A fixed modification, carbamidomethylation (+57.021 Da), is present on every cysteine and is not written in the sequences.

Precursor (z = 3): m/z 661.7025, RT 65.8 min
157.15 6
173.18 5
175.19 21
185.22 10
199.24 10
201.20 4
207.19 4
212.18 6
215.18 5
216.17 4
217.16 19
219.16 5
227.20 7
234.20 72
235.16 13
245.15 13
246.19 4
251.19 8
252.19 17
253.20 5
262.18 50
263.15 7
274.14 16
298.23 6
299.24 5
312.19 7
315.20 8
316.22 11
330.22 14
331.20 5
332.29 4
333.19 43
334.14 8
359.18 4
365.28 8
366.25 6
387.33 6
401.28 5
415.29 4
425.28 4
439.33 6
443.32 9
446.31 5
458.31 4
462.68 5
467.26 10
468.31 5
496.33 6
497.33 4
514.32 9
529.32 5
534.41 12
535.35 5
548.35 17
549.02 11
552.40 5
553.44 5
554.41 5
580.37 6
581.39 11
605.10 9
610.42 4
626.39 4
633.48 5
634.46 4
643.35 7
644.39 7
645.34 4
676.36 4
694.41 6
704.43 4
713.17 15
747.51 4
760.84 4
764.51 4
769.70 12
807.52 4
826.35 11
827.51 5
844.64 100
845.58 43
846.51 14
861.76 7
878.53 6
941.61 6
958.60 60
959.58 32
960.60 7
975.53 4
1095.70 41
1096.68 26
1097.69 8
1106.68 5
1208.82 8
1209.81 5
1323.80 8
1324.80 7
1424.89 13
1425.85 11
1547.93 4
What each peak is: 175.19 y1 +R, 274.14 y2 +V, 387.33 y3 +L, 534.41 y4 +F, 633.48 y5 +V, 747.51 y6 +N, 844.64 y7 +P, 958.60 y8 +N, 1095.70 y9 +H, 548.35 y9++, 1208.82 y10 +I, 605.10 y10++, 1323.80 y11 +D, 1424.89 y12 +T, 713.17 y12++, 769.70 y13++ +I, 826.35 y14++ +L, 861.76 y15++ +A, 262.18 b2 +NF, 333.19 b3 +A, 446.31 b4 +L, 157.15 y1-H2O, 941.61 y8-NH3, 245.15 b2-NH3, 315.20 b3-H2O, 316.22 b3-NH3, 643.35 b6-NH3, 234.20 a2, 535.35 y4 isotope, 845.58 y7 isotope, 959.58 y8 isotope, 1096.68 y9 isotope, 1209.81 y10 isotope, 1324.80 y11 isotope, 1425.85 y12 isotope
Shortlist:
#1 NFALITDIHNPNVFLVR - 0.99
PTMs: none; Calculated monoisotopic mass: 1982.0738 Da; Precursor mass error: +6.0 ppm; Intensity explained: 63%; Bond coverage: 15 of 16; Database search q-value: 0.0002; Organism: Trypanosoma brucei; Neutral mass: 1982.086 Da; Order taken from the database: N1-F2

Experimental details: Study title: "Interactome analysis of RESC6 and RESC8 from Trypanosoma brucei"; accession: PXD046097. Species: Trypanosoma brucei. Digestion of the proteins employed trypsin. The fragmentation method was HCD, and the measurements were made on Orbitrap Fusion Lumos. Expect fragment mass errors of up to 0.5 m/z.